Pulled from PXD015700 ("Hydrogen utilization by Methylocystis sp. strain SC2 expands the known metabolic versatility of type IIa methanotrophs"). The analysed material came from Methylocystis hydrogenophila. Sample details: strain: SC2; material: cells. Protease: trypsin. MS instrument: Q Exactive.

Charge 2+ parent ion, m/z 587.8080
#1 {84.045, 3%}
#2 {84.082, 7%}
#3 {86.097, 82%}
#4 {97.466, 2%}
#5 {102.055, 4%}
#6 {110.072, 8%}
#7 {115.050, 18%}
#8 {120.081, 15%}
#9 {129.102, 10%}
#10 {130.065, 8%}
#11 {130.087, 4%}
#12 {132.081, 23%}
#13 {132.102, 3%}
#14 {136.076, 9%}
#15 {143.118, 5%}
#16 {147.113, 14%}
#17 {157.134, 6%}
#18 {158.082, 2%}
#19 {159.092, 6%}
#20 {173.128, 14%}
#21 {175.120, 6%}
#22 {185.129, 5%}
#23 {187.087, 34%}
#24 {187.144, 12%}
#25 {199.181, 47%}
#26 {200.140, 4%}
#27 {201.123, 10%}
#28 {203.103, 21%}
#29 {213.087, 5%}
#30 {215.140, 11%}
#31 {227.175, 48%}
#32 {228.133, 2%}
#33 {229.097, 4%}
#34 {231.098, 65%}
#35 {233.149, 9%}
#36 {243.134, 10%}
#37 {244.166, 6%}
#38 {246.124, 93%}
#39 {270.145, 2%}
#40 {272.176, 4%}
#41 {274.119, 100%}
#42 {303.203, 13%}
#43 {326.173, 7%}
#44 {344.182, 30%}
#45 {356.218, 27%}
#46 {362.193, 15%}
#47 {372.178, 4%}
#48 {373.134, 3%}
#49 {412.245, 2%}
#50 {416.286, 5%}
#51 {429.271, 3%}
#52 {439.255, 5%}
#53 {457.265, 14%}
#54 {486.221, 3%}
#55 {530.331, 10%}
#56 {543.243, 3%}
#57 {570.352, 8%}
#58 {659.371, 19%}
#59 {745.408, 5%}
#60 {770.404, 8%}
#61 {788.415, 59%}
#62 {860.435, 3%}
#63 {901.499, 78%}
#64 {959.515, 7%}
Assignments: y1 +K = 147.113 | y3 +GV = 303.203 | y4 +L = 416.286 | y5 +N = 530.331 | y6 +E = 659.371 | y7 +E = 788.415 | y8 +I = 901.499 | b2 +SW = 274.119 | y1-H2O = 129.102 | y1-NH3 = 130.087 | y7-H2O = 770.404 | a2 = 246.124 | int NL-CO = 200.140 | int IE-CO = 215.140 | int NL = 228.133 | int IE = 243.134 | int IEE = 372.178 | int EEN = 373.134 | int IEEN = 486.221 | imm. E-H2O = 84.045 | imm. K-NH3 = 84.082 | imm. L/I = 86.097 | imm. E = 102.055 | imm. W = 159.092
Leading candidate: SWIEENLGVK
Assignment confidence: near certain
Monoisotopic mass: 1173.6030 Da
Explained intensity: 51%
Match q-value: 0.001
Source protein: 2-polyprenylphenol 6-hydroxylase (ubiB, A0A3G8M8Z3)
Residues whose order the peaks leave open: S1-W2, G8-V9